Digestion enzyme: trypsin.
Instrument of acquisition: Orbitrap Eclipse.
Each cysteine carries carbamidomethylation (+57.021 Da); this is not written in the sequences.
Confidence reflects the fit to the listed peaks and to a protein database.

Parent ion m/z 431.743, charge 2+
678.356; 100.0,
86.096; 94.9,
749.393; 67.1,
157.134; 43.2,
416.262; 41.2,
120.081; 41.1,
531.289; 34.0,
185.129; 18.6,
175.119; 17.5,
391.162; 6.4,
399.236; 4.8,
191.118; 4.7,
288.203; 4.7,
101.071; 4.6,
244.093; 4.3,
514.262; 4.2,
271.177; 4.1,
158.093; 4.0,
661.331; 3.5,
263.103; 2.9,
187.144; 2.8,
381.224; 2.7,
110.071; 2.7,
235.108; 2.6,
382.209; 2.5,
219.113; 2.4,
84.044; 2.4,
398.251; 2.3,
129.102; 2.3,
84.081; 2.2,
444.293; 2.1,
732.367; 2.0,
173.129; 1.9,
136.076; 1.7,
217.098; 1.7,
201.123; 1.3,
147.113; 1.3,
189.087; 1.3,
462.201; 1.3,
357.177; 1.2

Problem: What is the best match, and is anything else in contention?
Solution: LAFDQLR [99%]

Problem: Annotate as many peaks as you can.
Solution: 678.356 y5, 86.096 imm. L/I, 749.393 y6, 157.134 a2, 416.262 y3, 120.081 imm. F, 531.289 y4, 185.129 b2, 175.119 y1, 391.162 FDQ internal, 399.236 y3-NH3, 191.118 AF-CO internal, 288.203 y2, 101.071 imm. Q, 244.093 DQ internal, 514.262 y4-NH3, 271.177 y2-NH3, 158.093 y1-NH3, 661.331 y5-NH3, 263.103 FD internal, 235.108 FD-CO internal, 219.113 AF internal, 84.044 imm. Q-NH3, 398.251 y3-H2O, 732.367 y6-NH3, 462.201 AFDQ internal, 357.177 DQL internal

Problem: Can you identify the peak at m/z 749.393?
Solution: Identity of m/z 749.393: y6 - the last 6 residues (AFDQLR), charge 1+.

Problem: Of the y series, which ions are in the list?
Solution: y1, y2, y3, y4, y5 and y6.

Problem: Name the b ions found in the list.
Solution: b2.